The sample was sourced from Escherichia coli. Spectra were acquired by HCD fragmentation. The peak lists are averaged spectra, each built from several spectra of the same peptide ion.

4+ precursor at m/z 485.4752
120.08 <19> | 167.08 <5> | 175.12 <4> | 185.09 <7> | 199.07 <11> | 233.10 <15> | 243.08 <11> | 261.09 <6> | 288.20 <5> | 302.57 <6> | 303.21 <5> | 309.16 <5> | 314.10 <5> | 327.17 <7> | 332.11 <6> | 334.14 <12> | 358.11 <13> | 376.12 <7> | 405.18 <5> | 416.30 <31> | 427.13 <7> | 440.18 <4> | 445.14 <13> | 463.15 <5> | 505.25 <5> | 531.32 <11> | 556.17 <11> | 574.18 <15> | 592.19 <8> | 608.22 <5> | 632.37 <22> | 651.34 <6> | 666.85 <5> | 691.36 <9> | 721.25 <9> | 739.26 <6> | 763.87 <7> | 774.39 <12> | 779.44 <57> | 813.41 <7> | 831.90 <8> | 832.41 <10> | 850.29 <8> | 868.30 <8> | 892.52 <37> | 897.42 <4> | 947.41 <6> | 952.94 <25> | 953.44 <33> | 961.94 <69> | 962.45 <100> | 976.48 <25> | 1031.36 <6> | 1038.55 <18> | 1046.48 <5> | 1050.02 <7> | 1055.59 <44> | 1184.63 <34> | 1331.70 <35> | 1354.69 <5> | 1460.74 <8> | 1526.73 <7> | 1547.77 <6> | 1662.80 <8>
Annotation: y(2) +RK 303.21, y(3) +L 416.30, y(4) +D 531.32, y(5) +T 632.37, y(6) +F 779.44, y(7) +L 892.52, y(8) +Y 1055.59, y(9) +E 1184.63, y(10) +F 1331.70, y(11) +E 1460.74, y(12) +S 1547.77, y(12) 2+ 774.39, y(13) +D 1662.80, y(13) 2+ 831.90, y(8)-NH3 1038.55, internal-DSE-H2O 314.10, internal-DSE 332.11, internal-FEY 440.18, immonium F 120.08, y(13) 2+ 13C 832.41
Leading candidate: EM(+15.99)DSEFEYLFTDLRK
Estimated probability: 70%
Also possible: EM(+15.99)DSEFEYIFTDLRK, probability 30%